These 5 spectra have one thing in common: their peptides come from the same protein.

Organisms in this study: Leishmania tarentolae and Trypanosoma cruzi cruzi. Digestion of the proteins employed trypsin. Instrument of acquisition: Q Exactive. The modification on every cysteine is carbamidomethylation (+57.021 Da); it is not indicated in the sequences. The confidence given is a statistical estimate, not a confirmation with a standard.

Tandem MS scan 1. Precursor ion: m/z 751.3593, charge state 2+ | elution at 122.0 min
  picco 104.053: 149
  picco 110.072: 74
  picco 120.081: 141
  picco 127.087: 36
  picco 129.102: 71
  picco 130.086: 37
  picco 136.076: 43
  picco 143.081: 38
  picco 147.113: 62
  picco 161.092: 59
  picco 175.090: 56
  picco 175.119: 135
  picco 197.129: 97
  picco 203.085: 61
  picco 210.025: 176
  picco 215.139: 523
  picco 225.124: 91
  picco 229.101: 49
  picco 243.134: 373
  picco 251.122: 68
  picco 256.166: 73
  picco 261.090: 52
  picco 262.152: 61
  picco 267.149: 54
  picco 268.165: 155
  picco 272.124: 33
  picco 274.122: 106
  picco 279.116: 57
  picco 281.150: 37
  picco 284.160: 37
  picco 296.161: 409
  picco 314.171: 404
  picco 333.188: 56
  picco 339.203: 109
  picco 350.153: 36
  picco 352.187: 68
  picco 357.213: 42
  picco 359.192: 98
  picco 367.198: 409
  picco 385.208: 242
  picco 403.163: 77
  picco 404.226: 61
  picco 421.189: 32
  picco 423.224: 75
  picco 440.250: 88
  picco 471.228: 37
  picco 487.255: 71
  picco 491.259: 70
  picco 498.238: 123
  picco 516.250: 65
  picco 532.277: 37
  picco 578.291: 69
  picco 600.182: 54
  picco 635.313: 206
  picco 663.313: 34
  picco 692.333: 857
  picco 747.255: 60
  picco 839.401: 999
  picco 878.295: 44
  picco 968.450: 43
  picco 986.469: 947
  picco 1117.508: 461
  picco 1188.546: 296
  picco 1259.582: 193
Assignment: ELAAMFFGGSSAASR (99%)
Marked peaks:
839.401 → y9
986.469 → y10
692.333 → y8
215.139 → a2
1117.508 → y11
296.161 → b3-H2O
367.198 → b4-H2O
314.171 → b3
243.134 → b2
1188.546 → y12
385.208 → b4
635.313 → y7
1259.582 → y13
104.053 → immonium M
120.081 → immonium F
175.119 → y1
498.238 → b5-H2O
274.122 → AAM internal
225.124 → b2-H2O
256.166 → LAA internal
491.259 → y5
578.291 → y6
251.122 → MF-CO internal
516.250 → b5
262.152 → y2
404.226 → y4
203.085 → AM internal
279.116 → MF internal
175.090 → AM-CO internal
333.188 → y3
968.450 → y10-H2O
357.213 → a4
143.081 → AA internal
350.153 → AMF internal
663.313 → b6
421.189 → AAMF internal

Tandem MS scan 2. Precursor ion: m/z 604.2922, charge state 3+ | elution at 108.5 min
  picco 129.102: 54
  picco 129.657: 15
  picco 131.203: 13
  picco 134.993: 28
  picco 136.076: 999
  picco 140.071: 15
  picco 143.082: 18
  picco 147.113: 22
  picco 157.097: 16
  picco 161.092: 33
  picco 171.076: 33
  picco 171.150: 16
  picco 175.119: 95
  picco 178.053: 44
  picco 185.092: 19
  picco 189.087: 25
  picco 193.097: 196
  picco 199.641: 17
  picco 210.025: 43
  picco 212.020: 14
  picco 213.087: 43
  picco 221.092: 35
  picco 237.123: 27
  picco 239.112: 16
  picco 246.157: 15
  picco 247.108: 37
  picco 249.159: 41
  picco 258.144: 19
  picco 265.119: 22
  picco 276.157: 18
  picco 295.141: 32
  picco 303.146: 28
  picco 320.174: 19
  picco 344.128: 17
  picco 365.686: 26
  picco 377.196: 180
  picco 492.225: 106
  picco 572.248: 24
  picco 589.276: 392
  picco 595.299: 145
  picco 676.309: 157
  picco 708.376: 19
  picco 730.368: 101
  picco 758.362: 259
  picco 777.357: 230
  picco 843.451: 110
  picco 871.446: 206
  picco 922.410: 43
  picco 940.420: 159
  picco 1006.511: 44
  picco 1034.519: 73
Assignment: YRFQYLYTSPDMAR (99%)
Marked peaks:
136.076 → immonium Y
589.276 → y5
758.362 → b5
777.357 → y7
871.446 → b6
377.196 → y3
940.420 → y8
676.309 → y6
595.299 → b4
843.451 → a6
492.225 → y4
730.368 → a5
175.119 → y1
1034.519 → b7
1006.511 → a7
922.410 → y8-H2O
213.087 → PD internal
247.108 → YT-H2O internal
161.092 → TS-CO internal
171.076 → TS-H2O internal
295.141 → y5(2+)
303.146 → b2-NH3
237.123 → YT-CO internal
189.087 → TS internal
572.248 → y5-NH3
265.119 → YT internal
185.092 → SP internal
320.174 → b2
344.128 → PDM internal
157.097 → SP-CO internal
246.157 → y2

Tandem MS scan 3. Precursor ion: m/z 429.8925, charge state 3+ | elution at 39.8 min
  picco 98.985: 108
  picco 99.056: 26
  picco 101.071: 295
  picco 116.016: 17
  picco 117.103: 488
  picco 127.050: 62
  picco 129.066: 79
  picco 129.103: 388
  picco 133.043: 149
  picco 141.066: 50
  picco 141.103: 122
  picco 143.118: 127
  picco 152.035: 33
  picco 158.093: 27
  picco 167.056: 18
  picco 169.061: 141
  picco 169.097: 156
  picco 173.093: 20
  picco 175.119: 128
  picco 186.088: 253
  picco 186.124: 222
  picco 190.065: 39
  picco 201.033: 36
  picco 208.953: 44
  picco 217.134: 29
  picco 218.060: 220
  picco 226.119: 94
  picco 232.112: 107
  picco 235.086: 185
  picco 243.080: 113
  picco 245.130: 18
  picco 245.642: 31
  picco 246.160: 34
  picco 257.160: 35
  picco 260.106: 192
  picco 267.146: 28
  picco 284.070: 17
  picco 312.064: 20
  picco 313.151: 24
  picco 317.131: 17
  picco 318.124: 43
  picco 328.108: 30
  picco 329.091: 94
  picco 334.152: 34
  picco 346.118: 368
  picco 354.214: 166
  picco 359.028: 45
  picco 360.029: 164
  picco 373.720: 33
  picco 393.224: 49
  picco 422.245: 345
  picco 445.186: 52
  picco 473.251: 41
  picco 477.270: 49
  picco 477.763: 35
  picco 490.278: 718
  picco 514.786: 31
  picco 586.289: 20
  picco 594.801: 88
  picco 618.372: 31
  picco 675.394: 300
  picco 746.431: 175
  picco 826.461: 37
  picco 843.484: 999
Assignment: VCGQPAGKPFAR (99%)
Marked peaks:
843.484 → y8
490.278 → y4
346.118 → CGQ internal
422.245 → y8(2+)
675.394 → y6
101.071 → immonium Q
186.088 → GQ internal
186.124 → GK internal
218.060 → CG internal
260.106 → b2
746.431 → y7
354.214 → PAGK internal
169.097 → PA internal
133.043 → immonium C(cam)
175.119 → y1
141.103 → PA-CO internal
232.112 → a2
226.119 → QP internal
594.801 → y11(2+)
129.066 → AG internal
445.186 → b4
393.224 → y3
473.251 → y4-NH3
190.065 → CG-CO internal
826.461 → y8-NH3
477.763 → y9-NH3(2+)
257.160 → AGK internal
373.720 → y7(2+)
514.786 → y10(2+)
245.642 → y4(2+)
618.372 → y5
217.134 → PF-CO internal
158.093 → y1-NH3
586.289 → y11-NH3(2+)
245.130 → PF internal
317.131 → b3

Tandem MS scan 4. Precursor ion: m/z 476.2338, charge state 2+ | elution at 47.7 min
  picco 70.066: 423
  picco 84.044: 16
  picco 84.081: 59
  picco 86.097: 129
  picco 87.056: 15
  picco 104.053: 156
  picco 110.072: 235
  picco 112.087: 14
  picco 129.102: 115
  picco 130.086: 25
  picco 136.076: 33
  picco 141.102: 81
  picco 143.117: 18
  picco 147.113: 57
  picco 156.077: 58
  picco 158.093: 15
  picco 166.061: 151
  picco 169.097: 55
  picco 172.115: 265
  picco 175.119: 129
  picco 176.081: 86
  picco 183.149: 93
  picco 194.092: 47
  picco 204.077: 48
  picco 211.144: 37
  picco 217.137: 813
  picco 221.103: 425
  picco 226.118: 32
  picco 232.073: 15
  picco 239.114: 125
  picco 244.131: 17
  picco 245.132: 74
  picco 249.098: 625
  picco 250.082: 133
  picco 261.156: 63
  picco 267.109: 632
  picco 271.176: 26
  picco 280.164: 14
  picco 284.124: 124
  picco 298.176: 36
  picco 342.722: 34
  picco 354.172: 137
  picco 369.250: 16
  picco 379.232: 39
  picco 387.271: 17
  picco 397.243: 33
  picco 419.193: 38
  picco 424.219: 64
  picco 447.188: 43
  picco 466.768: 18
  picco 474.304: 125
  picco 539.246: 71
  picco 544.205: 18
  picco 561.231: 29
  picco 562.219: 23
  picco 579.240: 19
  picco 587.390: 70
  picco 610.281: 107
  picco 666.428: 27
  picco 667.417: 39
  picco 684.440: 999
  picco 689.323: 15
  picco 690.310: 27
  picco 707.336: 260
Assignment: MIPADYNK (99%)
Marked peaks:
217.137 → a2
70.066 → immonium P
707.336 → y6
104.053 → immonium M
354.172 → y6(2+)
86.097 → immonium L/I
284.124 → PAD internal
129.102 → y1-H2O
610.281 → y5
245.132 → b2
539.246 → y4
424.219 → y3
261.156 → y2
84.081 → immonium K-NH3
147.113 → y1
447.188 → PADY internal
136.076 → immonium Y
561.231 → PADYN internal
690.310 → y6-NH3
130.086 → y1-NH3
244.131 → y2-NH3
87.056 → immonium N
689.323 → y6-H2O
Probable co-eluting peptide: EHPISVLR, charge 2, m/z 475.77; its peaks: y1 175.119, b2 267.109, y3 387.271, y4 474.304, y5 587.390, y6 684.440

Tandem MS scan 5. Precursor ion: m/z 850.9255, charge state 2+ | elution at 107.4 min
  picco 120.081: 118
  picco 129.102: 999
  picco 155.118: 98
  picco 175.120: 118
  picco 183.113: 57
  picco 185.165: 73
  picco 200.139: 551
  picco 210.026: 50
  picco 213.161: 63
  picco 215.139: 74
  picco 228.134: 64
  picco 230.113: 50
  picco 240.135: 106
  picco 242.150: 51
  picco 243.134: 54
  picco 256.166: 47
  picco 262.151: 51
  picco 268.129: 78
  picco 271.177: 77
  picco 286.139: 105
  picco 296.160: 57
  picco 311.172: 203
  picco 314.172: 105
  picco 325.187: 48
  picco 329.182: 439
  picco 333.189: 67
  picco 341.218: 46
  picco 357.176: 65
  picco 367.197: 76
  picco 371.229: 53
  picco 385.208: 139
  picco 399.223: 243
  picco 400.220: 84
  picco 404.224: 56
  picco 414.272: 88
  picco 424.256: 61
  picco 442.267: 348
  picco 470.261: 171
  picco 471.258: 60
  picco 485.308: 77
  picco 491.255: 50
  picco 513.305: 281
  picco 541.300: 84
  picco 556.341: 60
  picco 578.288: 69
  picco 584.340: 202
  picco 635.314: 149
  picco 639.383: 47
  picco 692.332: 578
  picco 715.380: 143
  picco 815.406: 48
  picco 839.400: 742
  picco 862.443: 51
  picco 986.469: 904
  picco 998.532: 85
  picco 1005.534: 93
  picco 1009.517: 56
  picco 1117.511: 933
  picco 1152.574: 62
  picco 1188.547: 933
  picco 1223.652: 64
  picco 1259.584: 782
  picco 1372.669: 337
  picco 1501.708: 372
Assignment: AKELAAMFFGGSSAASR (99%)
Marked peaks:
1117.511 → y11
1188.547 → y12
986.469 → y10
1259.584 → y13
839.400 → y9
692.332 → y8
200.139 → b2
329.182 → b3
1501.708 → y15
442.267 → b4
1372.669 → y14
513.305 → b5
311.172 → b3-H2O
584.340 → b6
635.314 → y7
715.380 → b7
385.208 → ELAA internal
120.081 → immonium F
175.120 → y1
314.172 → ELA internal
414.272 → a4
485.308 → a5
215.139 → EL-CO internal
578.288 → y6
333.189 → y3
424.256 → b4-H2O
556.341 → a6
296.160 → ELA-H2O internal
183.113 → b2-NH3
1009.517 → b9
404.224 → y4
243.134 → EL internal
371.229 → KEL internal
262.151 → y2
862.443 → b8
491.255 → y5
230.113 → SAA internal
815.406 → y16(2+)
256.166 → LAA internal

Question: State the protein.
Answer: Uncharacterized protein (LtaPh_3028900, A0A640KMF6, Leishmania tarentolae).

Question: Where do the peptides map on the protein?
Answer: AKELAAMFFGGSSAASR (189-205), ELAAMFFGGSSAASR (191-205), MIPADYNK (222-229), VCGQPAGKPFAR (252-263), YRFQYLYTSPDMAR (322-335).

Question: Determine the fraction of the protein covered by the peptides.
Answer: The coverage comes to 51 of 457 residues, or 11%.